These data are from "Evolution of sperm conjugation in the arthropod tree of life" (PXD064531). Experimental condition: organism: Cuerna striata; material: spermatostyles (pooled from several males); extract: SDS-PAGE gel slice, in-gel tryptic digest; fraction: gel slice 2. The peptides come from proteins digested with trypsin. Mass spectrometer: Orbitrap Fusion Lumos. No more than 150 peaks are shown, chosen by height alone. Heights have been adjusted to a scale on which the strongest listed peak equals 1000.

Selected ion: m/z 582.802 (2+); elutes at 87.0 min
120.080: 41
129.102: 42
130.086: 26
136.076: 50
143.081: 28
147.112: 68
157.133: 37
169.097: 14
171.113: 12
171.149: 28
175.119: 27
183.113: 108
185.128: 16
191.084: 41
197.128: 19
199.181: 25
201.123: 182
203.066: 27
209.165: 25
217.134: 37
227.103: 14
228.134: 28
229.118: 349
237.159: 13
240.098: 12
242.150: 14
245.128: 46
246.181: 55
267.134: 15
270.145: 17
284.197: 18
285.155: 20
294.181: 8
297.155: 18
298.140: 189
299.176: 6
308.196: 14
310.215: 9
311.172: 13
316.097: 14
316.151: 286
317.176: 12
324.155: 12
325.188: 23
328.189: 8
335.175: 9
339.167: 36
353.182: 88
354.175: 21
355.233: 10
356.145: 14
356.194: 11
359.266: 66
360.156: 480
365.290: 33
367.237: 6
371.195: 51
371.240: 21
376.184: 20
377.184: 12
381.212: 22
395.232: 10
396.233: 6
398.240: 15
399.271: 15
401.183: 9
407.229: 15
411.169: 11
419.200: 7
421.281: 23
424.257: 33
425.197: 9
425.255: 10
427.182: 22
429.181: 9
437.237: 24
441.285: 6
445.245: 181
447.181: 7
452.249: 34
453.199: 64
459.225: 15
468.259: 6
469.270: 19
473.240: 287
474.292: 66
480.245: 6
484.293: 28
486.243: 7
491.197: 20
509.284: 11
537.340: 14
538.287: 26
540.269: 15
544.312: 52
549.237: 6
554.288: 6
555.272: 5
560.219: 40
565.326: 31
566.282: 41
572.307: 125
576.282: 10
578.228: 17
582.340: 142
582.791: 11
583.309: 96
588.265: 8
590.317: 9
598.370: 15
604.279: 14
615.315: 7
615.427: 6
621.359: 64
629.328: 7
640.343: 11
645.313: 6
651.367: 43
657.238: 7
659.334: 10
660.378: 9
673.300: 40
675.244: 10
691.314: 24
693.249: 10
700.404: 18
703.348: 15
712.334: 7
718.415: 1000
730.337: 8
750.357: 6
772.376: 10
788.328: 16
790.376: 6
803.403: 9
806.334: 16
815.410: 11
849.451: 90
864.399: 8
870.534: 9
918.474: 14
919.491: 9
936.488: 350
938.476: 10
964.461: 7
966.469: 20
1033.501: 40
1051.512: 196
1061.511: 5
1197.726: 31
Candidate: LDSMPFDIVK
Match probability: 0.99
Elemental formula: C53H85N11O16S
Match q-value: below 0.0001
Precursor neutral mass: 1163.589 Da
Order taken from the database: none
Identified fragments:
- 120.080: imm F
- 129.102: y(1)-H2O
- 130.086: y(1)-NH3
- 147.112: y(1)
- 201.123: a(2)
- 203.066: int DS
- 217.134: int PF-CO
- 229.118: b(2)
- 245.128: int PF
- 246.181: y(2)
- 298.140: b(3)-H2O
- 316.151: b(3)
- 328.189: int DIV
- 359.266: y(3)
- 360.156: int PFD
- 376.184: int FDI
- 429.181: b(4)-H2O
- 473.240: int PFDI
- 474.292: y(4)
- 491.197: int MPFD
- 572.307: int PFDIV
- 621.359: y(5)
- 673.300: b(6)-H2O
- 691.314: b(6)
- 700.404: y(6)-H2O
- 718.415: y(6)
- 788.328: b(7)-H2O
- 806.334: b(7)
- 849.451: y(7)
- 918.474: y(8)-H2O
- 936.488: y(8)
- 1033.501: y(9)-H2O
- 1051.512: y(9)